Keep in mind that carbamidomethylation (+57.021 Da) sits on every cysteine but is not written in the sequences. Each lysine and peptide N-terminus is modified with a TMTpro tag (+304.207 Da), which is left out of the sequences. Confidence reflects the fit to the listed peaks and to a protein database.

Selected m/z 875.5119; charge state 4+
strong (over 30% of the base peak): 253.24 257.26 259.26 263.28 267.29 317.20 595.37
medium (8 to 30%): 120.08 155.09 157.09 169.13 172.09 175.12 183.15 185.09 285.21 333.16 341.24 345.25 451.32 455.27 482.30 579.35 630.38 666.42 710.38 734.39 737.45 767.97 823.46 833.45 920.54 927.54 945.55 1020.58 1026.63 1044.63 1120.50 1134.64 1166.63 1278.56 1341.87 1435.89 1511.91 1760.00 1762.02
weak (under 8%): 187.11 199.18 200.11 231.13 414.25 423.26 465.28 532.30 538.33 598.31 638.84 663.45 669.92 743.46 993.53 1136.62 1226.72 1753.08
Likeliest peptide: LPDLTTVISVDAPLPGTLLLDDVVAAGSK
Assignment confidence: good, 90%
Not ruled out: n/a
Modifications: only the fixed ones; Elemental formula: C146[13C]14H270N32[15N]4O49; Calculated monoisotopic mass: 3498.0093 Da; Cleavages seen: 9 of 28; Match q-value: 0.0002; Protein: Medium-chain acyl-CoA ligase ACSF2, mitochondrial (Acsf2, G3HBE7); Position in protein: 210-238; Taxon: Cricetulus griseus; Order not fixed by the main ion series: L1-D3, I8-L14, P15-V24, G27-S28
Peak annotations: y1 = 451.32, y3 = 595.37, b3 = 630.38, y4 = 666.42, y5 = 737.45, b4 = 743.46, y14-NH3^2 = 823.46, b6-H2O = 927.54, b6 = 945.55, b7-H2O = 1026.63, b7 = 1044.63, b9-H2O = 1226.72, y15 = 1760.00

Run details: Material from Cricetulus griseus was analysed. The study examines how S-sulfocysteine, a cysteine derivative used in feeds, is taken up and metabolized by antibody-producing CHO-K1 GS cells during a fed-batch process. Cells fed cysteine or S-sulfocysteine were sampled over culture days for metabolomics and TMT-based proteomics. These runs are high-pH fractions of one TMT-multiplexed day-10 proteome sample. Conditions of this sample: run type: fraction series; strain: CHO-K1 GS; material: cells; extract: tryptic peptides, high pH reversed-phase fraction; fraction: fraction 4. Digest: trypsin. Acquisition was done on timsTOF Pro.